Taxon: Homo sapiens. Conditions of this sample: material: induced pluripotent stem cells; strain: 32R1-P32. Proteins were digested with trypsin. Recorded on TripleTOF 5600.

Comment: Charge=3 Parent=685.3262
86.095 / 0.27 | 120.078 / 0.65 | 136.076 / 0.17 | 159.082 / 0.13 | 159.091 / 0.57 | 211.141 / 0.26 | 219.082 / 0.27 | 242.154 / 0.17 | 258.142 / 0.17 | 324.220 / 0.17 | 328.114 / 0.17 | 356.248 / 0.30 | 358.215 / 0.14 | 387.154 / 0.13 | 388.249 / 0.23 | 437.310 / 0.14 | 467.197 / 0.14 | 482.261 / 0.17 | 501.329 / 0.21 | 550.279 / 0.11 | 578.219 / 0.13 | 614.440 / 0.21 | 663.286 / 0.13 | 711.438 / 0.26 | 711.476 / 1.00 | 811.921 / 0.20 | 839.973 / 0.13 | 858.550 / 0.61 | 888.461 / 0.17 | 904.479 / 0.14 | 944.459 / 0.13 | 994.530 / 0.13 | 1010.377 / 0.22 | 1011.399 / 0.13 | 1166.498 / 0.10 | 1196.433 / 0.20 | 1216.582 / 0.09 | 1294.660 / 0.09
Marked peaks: 86.095 is immonium L/I | 120.078 is immonium F | 136.076 is immonium Y | 159.091 is immonium W | 219.082 is a2 | 258.142 is y2-NH3 | 328.114 is internal-PDD | 356.248 is y6^2+ | 358.215 is internal-FPL | 388.249 is y3 | 437.310 is internal-PLLL | 711.476 is y6 | 858.550 is y7 | 1196.433 is b9
Candidate sequences:
  DMWPDDSYWFPLLLQK [weak]
Neutral mass: 2052.957 Da